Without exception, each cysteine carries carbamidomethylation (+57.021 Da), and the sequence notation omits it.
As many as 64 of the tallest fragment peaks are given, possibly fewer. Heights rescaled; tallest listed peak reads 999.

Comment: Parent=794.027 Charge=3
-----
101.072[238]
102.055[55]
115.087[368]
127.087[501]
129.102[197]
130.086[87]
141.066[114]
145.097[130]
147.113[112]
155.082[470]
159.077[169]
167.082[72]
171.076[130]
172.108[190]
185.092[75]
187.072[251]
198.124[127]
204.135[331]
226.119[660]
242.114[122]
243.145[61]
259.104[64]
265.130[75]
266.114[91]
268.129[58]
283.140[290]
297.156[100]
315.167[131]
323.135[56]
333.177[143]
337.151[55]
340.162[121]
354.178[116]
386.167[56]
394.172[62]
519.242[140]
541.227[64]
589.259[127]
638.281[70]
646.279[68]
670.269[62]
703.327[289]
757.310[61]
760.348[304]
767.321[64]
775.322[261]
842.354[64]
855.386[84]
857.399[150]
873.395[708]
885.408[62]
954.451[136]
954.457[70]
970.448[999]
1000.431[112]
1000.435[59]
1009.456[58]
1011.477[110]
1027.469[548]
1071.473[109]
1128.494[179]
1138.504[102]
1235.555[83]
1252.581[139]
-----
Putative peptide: no peptide assigned

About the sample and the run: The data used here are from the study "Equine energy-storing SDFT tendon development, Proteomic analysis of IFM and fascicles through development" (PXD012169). Organism: Equus caballus. Sample conditions: material: superficial digital flexor tendon fascicles; time: 1-2 years. enzyme=trypsin. The mass spectrometer was Q Exactive.